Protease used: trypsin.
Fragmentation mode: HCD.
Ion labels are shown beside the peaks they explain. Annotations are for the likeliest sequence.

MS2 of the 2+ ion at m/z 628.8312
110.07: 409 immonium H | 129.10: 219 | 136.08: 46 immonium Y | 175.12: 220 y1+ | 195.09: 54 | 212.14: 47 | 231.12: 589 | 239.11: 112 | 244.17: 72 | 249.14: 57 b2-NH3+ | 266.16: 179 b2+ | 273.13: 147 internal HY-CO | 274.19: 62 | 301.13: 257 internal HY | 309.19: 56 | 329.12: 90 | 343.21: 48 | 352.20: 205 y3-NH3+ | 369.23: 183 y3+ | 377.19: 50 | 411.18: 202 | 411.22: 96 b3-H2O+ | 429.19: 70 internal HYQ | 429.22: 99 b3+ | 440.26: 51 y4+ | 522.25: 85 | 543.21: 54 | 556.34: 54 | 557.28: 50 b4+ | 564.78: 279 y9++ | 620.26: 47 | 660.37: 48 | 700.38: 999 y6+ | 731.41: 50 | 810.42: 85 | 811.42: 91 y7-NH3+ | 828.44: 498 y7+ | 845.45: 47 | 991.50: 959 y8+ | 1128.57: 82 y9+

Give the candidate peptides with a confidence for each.
KHYQPYAPPR (near certain)

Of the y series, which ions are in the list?
y1, y3, y4, y6, y7, y8 and y9.

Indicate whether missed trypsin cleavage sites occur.
1 altogether: after K1.

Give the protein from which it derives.
T-cell-specific surface glycoprotein CD28 (CD28, P10747, Homo sapiens), residues 204 to 213.

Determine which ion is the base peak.
Identity of m/z 700.38: y6+ - the last 6 residues (PYAPPR), charge 1+.